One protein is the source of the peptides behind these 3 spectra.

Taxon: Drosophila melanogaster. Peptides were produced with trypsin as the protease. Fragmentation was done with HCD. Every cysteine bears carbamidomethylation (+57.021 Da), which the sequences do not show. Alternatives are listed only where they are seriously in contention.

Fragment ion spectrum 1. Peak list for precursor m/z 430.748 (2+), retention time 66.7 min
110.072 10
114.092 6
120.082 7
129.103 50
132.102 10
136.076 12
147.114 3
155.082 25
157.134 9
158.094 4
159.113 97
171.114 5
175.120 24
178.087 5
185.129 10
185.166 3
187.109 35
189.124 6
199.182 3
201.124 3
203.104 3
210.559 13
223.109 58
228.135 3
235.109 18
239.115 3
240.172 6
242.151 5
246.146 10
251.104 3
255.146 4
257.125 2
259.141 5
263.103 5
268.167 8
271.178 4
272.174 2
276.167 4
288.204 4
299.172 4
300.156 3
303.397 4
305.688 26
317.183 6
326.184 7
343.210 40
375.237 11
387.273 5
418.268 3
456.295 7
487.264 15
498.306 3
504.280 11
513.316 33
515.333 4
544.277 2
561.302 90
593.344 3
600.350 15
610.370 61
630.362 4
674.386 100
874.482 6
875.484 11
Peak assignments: y1 +R (175.12) | y2 +T (276.17) | y3 +V (375.24) | y4 +E (504.28) | y5 +G (561.30) | y6 +I (674.39) | b2 +SV (187.11) | y1-NH3 (158.09) | y2-NH3 (259.14) | y5-NH3 (544.28) | a2 (159.11) | int IGE (300.16)
Candidates:
1. SVIGEVTR, 99%

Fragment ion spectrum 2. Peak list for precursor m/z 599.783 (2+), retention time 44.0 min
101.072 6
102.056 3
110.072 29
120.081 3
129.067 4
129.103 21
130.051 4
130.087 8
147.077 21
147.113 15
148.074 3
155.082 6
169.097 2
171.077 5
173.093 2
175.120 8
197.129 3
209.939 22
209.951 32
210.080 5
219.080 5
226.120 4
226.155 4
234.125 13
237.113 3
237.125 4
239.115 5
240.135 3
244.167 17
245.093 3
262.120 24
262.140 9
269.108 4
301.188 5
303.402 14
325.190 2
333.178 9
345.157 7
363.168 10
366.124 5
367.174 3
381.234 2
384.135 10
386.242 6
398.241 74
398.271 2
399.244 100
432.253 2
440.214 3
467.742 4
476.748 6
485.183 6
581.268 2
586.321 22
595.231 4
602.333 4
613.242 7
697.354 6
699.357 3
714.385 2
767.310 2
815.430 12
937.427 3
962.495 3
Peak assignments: y1 +K (147.11) | y2 +D (262.14) | y3 +A (333.18) | y6 +PGV (586.32) | y7 +Q (714.39) | y8 +T (815.43) | y9++ +H (476.75) | b3 +DMH (384.14) | b4 +T (485.18) | b5 +Q (613.24) | b7 +PG (767.31) | b9 +VA (937.43) | y1-H2O (129.10) | y1-NH3 (130.09) | y7-NH3 (697.35) | y9-H2O++ (467.74) | b3-H2O (366.12) | b5-H2O (595.23) | a2 (219.08) | int PGVA (325.19) | int HTQ (367.17) | int PGVAD (440.21) | Imm-Q (101.07) | Imm-H (110.07)
Candidates:
1. DMHTQPGVADK, 99%

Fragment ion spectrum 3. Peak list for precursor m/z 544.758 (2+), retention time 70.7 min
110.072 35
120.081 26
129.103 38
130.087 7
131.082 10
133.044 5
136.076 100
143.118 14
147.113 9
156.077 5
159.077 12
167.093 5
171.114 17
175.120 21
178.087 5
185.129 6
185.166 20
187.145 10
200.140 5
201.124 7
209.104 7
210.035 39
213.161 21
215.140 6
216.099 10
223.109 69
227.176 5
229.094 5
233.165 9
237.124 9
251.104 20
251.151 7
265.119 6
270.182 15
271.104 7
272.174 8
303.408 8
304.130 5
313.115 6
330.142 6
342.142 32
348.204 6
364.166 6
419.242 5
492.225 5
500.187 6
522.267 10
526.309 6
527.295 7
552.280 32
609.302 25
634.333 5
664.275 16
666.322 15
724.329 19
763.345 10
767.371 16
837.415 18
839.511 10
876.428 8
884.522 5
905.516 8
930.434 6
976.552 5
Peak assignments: y3 +HAD (342.14) | y5 +PL (552.28) | y6 +N (666.32) | y7 +T (767.37) | y8 +Y (930.43) | b2 +AS (159.08) | b3-H2O (304.13) | a2 (131.08) | int PLH (348.20) | int PLHA (419.24) | Imm-H (110.07) | Imm-Y (136.08)
Candidates:
1. ASYTNPLHAD, 99%

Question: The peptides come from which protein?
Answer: Sphingosine-1-phosphate lyase (Sply, Q9V7Y2).

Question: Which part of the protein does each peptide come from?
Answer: ASYTNPLHAD (155-164), DMHTQPGVADK (478-488), SVIGEVTR (525-532).

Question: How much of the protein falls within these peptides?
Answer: Coverage by residue: 29 of 545 (5%).